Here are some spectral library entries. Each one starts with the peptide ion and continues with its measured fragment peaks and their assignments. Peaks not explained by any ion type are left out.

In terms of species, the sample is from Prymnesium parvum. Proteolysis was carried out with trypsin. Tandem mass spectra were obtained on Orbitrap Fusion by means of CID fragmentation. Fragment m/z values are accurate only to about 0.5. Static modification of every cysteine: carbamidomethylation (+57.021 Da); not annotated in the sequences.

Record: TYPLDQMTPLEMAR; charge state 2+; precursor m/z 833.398
x=377.3 | int=6 | assignment=y_3+
x=700.4 | int=6 | assignment=b_6-H2O+
x=701.4 | int=100 | assignment=y_12++ or b_6-NH3+
x=716.5 | int=13 | assignment=y_6+
x=717.3 | int=4 | assignment=y_6+ isotope
x=817.4 | int=15 | assignment=y_7+
x=824.4 | int=11 | assignment=prec-H2O++
x=932.5 | int=4 | assignment=b_8-H2O+
x=948.5 | int=4 | assignment=y_8+
x=950.5 | int=10 | assignment=b_8+
x=1076.5 | int=6 | assignment=y_9+
x=1191.4 | int=5 | assignment=y_10+
x=1401.6 | int=6 | assignment=y_12+
Confidence: 0.99

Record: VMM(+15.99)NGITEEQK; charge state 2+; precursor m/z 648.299
x=203.0 | int=15 | assignment=a_2+
x=231.1 | int=10 | assignment=b_2+
x=257.2 | int=9 | assignment=y_2-H2O+
x=275.1 | int=8 | assignment=y_2+
x=378.1 | int=8 | assignment=b_3+
x=386.1 | int=8 | assignment=y_3-H2O+
x=387.2 | int=9 | assignment=y_3-NH3+
x=404.2 | int=18 | assignment=y_3+
x=474.3 | int=17 | assignment=b_4-H2O+
x=532.2 | int=10 | assignment=b_5-NH3+
x=533.2 | int=66 | assignment=y_4+
x=598.8 | int=30 | assignment=y_10++
x=634.4 | int=100 | assignment=y_5+
x=639.7 | int=50 | assignment=prec-H2O++
x=662.3 | int=12 | assignment=b_6+
x=747.4 | int=17 | assignment=y_6+
x=763.4 | int=17 | assignment=b_7+
x=804.4 | int=16 | assignment=y_7+
x=892.3 | int=8 | assignment=b_8+
x=918.5 | int=40 | assignment=y_8+
x=1021.4 | int=8 | assignment=b_9+
x=1048.4 | int=9 | assignment=y_9-NH3+
x=1065.5 | int=66 | assignment=y_9+
x=1149.5 | int=11 | assignment=b_10+
Confidence: 0.99

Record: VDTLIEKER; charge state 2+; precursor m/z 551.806
x=175.2 | int=11 | assignment=y_1+
x=215.1 | int=9 | assignment=b_2+
x=298.2 | int=11 | assignment=b_3-H2O+
x=304.2 | int=10 | assignment=y_2+
x=411.2 | int=10 | assignment=b_4-H2O+
x=432.3 | int=22 | assignment=y_3+
x=444.8 | int=75 | assignment=y_7++
x=502.3 | int=13 | assignment=y_8++
x=543.3 | int=100 | assignment=prec-H2O++
x=561.4 | int=34 | assignment=y_4+
x=562.3 | int=13 | assignment=y_4+ isotope
x=674.4 | int=41 | assignment=y_5+
x=675.4 | int=14 | assignment=y_5+ isotope
Confidence: 0.99